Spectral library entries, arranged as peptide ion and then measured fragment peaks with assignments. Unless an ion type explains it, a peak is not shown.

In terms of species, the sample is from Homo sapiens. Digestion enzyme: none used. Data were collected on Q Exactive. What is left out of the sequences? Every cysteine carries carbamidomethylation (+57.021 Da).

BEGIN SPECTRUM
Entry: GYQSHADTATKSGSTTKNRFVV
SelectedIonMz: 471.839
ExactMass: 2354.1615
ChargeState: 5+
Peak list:
2117.061=1000 y20-H2O
193.097=415 a2
136.076=363 Imm-Y
2007.021=242 y19
1195.640=160 y11
1596.880=139 y15
1919.988=112 y18
1323.730=75 y12
101.069=68 Imm-Q
634.377=68 y5
110.072=66 Imm-H
243.146=37 int KN
120.081=34 Imm-F
712.895=33 y13^2
118.087=32 y1
1108.616=31 y10
221.091=31 b2
762.455=27 y6
594.993=26 y17^3
669.676=25 y19^3
225.098=24 int SH
230.149=18 int TK
END SPECTRUM
Confidence: very strong, 99%

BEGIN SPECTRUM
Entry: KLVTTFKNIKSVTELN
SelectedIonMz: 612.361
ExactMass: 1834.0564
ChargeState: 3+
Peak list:
133.061=1000 y1
1589.927=665 b14
1703.010=485 b15
120.081=198 Imm-F
246.145=153 y2
1675.014=127 a15
1460.882=117 b13
341.254=110 b3
786.463=107 b14-H2O^2
1684.985=105 b15-H2O
1359.843=95 b12
102.055=90 Imm-E
786.954=83 b14-NH3^2
231.097=78 int TE
229.118=76 y2-NH3
690.418=67 b6
159.112=65 int SV-CO
1045.640=64 b9
242.185=59 b2
1706.960=45 y15
201.123=43 int VT
323.243=37 b3-H2O
818.518=35 b7
187.107=33 int SV
543.349=33 b5
606.686=32 precursor-NH3^3
END SPECTRUM
Confidence: very strong, 99%

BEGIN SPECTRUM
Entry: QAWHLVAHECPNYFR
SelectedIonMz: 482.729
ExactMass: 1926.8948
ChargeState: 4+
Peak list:
696.342=1000 y5
110.071=791 Imm-H
136.075=729 Imm-Y
1215.529=701 b10-NH3
120.081=638 Imm-F
1055.497=576 b9-NH3
485.249=476 y3
926.473=465 b8-NH3
322.186=411 y2
679.314=318 y5-NH3
175.118=298 y1
619.296=294 b5-NH3
1542.727=293 y12
789.406=277 b7-NH3
506.213=267 b4-NH3
856.374=257 y6
1193.515=253 y9
1405.651=237 y11
1122.474=235 y8
1711.759=222 y13-NH3
159.091=196 Imm-W
718.369=193 b6-NH3
102.055=185 Imm-E
985.415=181 y7
1214.540=170 b10-H2O
599.290=168 y4
1292.564=158 y10
133.043=146 Imm-C(cam)
582.257=144 y4-NH3
717.380=126 b6-H2O
1176.486=124 y9-NH3
1072.531=114 b9
527.761=110 b9-H2O^2
END SPECTRUM
Confidence: very strong, 99%